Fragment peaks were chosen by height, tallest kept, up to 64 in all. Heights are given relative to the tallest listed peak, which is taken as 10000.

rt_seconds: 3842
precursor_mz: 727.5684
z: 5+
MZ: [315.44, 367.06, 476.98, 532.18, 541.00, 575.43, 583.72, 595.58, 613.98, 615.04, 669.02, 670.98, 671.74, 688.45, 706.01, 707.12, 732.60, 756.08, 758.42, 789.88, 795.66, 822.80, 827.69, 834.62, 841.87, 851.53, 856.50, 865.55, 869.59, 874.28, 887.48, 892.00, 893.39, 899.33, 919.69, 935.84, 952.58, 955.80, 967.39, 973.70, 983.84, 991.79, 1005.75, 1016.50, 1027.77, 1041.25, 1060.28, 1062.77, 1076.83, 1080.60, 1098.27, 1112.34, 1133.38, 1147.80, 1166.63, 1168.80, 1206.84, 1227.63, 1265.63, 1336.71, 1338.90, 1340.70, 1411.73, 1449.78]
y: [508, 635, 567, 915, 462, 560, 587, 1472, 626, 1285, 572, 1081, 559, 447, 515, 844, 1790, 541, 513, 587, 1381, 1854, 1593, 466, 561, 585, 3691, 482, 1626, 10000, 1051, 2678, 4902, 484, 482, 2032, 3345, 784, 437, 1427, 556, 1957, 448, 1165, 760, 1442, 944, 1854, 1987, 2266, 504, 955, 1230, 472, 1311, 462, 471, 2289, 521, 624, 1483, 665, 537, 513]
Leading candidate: AAADQMEIKPLQRIEQEGDVALFQGYHSYAVR [highly likely, 90%]
PTMs: none; Chemical formula: C160H249N45O50S; Theoretical neutral mass: 3632.8046 Da; Precursor mass error: +0.3 ppm; Bonds covered: 13 of 31; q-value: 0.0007; Organism: Pogona vitticeps; Neutral mass: 3632.806 Da; Order not fixed by the main ion series: A1-Q5, E7-I8, P10-L11, Q12-D19, G25-Y26, S28-R32
Fragment ions: 952.58 is y8+, 1227.63 is y10+, 1080.60 is y9+, 935.84 is y24+++, 1062.77 is b19++, 732.60 is y6+, 1338.90 is y23++, 595.58 is y5+, 1016.50 is y26+++, 670.98 is y11++, 1112.34 is b20++, 1060.28 is y27+++, 1340.70 is y11+, 476.98 is y8++, 756.08 is y13++, 1411.73 is y12+, 1147.80 is b21++, 541.00 is y9++, 1168.80 is b11+

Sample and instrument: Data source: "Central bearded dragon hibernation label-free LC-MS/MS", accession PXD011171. Sample species: Pogona vitticeps. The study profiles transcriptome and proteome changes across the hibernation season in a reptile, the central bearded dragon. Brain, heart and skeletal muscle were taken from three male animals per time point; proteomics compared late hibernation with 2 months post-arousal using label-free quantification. The digesting enzyme was trypsin. Acquisition was done on Orbitrap Fusion Lumos. Fragment masses are of low resolution, good to about 0.5 m/z.